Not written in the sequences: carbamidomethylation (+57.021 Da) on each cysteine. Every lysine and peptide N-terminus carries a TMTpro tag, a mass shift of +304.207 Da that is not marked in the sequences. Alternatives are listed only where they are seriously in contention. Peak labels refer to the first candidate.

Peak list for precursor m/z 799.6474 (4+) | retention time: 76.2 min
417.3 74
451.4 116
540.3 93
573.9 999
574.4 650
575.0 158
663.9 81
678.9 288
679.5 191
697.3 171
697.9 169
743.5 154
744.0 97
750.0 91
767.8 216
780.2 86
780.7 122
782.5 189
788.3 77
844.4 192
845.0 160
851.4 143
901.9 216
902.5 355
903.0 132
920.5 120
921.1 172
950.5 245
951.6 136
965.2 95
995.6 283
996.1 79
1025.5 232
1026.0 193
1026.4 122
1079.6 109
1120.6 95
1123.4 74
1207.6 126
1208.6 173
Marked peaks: 417.3 y3, 573.9 y7(2+), 678.9 y9(2+), 844.4 y12(2+), 901.9 y13(2+), 663.9 y14(3+), 1123.4 y16(2+), 851.4 b5, 950.5 b6, 1079.6 b7, 1207.6 b8, 920.5 b13(2+), 1025.5 b15(2+), 743.5 y10(2+) or y16-H2O(3+), 951.6 b6+i
Top hit: AADCEVEQWDSDEPIPAKELER, 0.90
Chemical formula: C125[13C]14H217N31[15N]4O48S | Calculated monoisotopic mass: 3194.5687 Da | Mass error: -2.6 ppm | Intensity explained: 43% | Backbone bonds with an ion: 9 of 21 | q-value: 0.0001 | Precursor neutral mass: 3194.560 Da

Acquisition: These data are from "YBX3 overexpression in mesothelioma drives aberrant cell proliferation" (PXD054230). The sample was sourced from Homo sapiens. The sample: material: cultured cells; mixed conditions: mesothelioma patient-derived cell lines 7T, 8T, 13T and healthy primary control cells. Cleaved with trypsin. Instrument: Orbitrap Fusion Lumos; fragmentation: CID. MS2 resolution: low (0.5 m/z tolerance).